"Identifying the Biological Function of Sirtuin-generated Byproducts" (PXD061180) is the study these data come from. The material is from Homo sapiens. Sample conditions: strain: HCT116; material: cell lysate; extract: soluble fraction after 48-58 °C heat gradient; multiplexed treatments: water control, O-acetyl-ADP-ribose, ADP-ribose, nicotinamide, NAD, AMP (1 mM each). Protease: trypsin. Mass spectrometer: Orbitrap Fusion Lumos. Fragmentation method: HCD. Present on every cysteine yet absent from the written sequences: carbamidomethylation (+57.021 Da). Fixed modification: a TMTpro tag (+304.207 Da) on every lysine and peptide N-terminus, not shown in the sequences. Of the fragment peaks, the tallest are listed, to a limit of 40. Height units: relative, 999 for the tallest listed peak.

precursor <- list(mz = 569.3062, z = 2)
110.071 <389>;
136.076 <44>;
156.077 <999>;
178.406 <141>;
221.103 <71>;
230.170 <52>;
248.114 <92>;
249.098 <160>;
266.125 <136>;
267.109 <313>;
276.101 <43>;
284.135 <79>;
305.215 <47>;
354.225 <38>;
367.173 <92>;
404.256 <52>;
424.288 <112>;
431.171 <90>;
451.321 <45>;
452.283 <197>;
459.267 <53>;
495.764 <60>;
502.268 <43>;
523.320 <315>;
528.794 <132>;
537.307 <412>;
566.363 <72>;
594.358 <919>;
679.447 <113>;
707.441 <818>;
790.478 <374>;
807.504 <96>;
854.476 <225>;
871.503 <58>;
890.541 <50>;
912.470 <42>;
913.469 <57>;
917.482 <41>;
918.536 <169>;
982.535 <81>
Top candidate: FAALM[Oxidation]QH, 99%
Modifications: oxidation on M5; Elemental formula: C45[13C]7H81N11[15N]2O13S; Theoretical neutral mass: 1136.5973 Da; Bond coverage: 6 of 6; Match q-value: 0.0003; Source protein: Lariat debranching enzyme (DBR1, Q9UK59); Organism: Homo sapiens; Neutral mass: 1136.598 Da; Specificity: one end was not made by the enzyme; Order taken from the database: none
Ion assignments: 156.08 [y_1+], 284.14 [y_2+], 431.17 [y_3+], 452.28 [b_1+], 523.32 [b_2+], 594.36 [b_3+], 707.44 [b_4+], 854.48 [b_5+], 982.54 [b_6+], 266.13 [y_2-H2O+], 267.11 [y_2-NH3+], 367.17 [y_3-CH4SO+], 790.48 [b_5-CH4SO+], 918.54 [b_6-CH4SO+], 424.29 [a_1+], 566.36 [a_3+], 679.45 [a_4+], 537.31 [parent-CH4SO++], 276.10 [int M[Oxidation]Q], 110.07 [imm(H)], 305.22 [intact tag]